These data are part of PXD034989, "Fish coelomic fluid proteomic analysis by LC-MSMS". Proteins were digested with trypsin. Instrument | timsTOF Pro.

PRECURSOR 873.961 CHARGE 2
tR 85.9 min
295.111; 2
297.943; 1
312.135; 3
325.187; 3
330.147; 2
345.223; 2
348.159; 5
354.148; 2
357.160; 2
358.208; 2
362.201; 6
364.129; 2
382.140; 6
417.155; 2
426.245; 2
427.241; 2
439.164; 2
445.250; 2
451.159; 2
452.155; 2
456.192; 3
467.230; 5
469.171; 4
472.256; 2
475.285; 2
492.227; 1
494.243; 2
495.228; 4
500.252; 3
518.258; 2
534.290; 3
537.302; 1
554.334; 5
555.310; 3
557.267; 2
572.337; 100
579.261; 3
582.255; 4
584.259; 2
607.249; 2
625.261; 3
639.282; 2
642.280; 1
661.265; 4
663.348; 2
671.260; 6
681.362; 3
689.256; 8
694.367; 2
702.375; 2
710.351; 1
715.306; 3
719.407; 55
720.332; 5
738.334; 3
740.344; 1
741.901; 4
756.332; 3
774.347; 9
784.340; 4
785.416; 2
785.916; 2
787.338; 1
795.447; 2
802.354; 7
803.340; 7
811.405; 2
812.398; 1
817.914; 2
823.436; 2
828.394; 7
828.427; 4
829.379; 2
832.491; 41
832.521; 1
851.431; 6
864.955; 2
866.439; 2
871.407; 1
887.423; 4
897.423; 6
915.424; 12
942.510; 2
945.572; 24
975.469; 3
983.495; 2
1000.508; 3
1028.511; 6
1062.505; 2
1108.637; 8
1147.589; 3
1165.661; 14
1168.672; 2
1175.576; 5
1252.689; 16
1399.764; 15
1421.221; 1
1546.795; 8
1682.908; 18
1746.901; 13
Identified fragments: y5 = 572.337; y6 = 719.407; y7 = 832.491; y8 = 945.572; y11 = 1252.689; y12 = 1399.764; y10 = 1165.661; prec = 1746.901; b8 = 915.424; y9 = 1108.637; y13 = 1546.795; y3 = 362.201; b9 = 1028.511; b8-H2O = 897.423; SM(ox)F internal = 382.140; b8-CH4SO = 851.431; a4 = 467.230; y5-H2O = 554.334; b3 = 348.159; b10 = 1175.576; SM(ox)FS internal = 469.171; b7-H2O = 784.340; b4 = 495.228; b5 = 582.255; y5-NH3 = 555.310; a9 = 1000.508; PIN internal = 325.187; a10 = 1147.589; y4 = 475.285; SM(ox)F-H2O internal = 364.129; M(ox)F internal = 295.111; b6 = 639.282; FPIN internal = 472.256; b5-CH4SO = 518.258; M(ox)FSG internal = 439.164; prec-H2O++ = 864.955; b3-H2O = 330.147; y6-NH3 = 702.375; YLLF internal = 537.302
Best match: ISM(ox)FSGYLLFPINTK (high)
Elemental formula: C83H127N17O22S
Calculated monoisotopic mass: 1745.9062 Da
Bond coverage: 11 of 14
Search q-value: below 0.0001
Source protein: Cerebellin-2 (LOC123727253, A0ABM3CYA5)
Neutral mass: 1745.907 Da
Order not fixed by the main ion series: I1-S2, N13-K15